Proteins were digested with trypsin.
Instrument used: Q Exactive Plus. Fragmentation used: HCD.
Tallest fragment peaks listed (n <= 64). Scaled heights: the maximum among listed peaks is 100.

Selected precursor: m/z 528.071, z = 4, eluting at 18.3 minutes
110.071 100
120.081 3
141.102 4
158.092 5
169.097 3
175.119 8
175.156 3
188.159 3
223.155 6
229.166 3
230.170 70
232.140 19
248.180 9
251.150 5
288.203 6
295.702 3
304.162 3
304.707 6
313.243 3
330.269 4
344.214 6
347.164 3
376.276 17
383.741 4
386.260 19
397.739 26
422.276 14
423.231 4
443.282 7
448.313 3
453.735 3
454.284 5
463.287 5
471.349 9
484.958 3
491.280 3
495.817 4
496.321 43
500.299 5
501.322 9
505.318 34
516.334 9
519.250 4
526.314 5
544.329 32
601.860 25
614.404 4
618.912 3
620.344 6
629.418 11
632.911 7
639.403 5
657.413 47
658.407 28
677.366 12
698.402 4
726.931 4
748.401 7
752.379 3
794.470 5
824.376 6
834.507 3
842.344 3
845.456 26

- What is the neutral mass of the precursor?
  Result 2108.255 Da; calc: (m/z − 1.00728) × 4.

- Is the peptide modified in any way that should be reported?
  Yes, it bears a TMT 6/10/11-plex tag on the N-terminus, a TMT 6/10/11-plex tag on K8, deamidation on N12 and a TMT 6/10/11-plex tag on K14.

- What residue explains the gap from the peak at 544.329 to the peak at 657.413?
  The difference is 113.084, which corresponds to leucine or isoleucine (L/I), residue mass 113.084.

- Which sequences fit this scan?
  [TMT6plex]-GVGTLHLK[TMT6plex]PAGN[Deamidated]EK[TMT6plex] - 99%

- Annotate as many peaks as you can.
  - imm H, 110.071
- internal PA-CO, 141.102
- internal PA, 169.097
- internal LH-CO, 223.155
- tag ion, 230.170
- internal LH, 251.150
- y1, 376.276
- b2, 386.260
- b6^2, 397.739
- b8^3, 422.276
- y6^2, 423.231
- b3, 443.282
- b7^2, 454.284
- internal LK[TMT6plex], 471.349
- y9^3, 484.958
- y2, 505.318
- a4, 516.334
- b4-H2O, 526.314
- b4, 544.329
- y7^2, 601.860
- y3, 620.344
- a5, 629.418
- b8^2, 632.911
- b5-H2O, 639.403
- b5, 657.413
- y8^2, 658.407
- y4, 677.366
- y9^2, 726.931
- y5, 748.401
- b6, 794.470
- y6, 845.456

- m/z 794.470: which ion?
  The signal at m/z 794.470 is annotated b6: the first 6 residues (GVGTLH), charge 1+.

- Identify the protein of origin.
  Nuclear pore complex protein Nup50 (NUP50, A0A8V0YFU8), residues 396 to 409.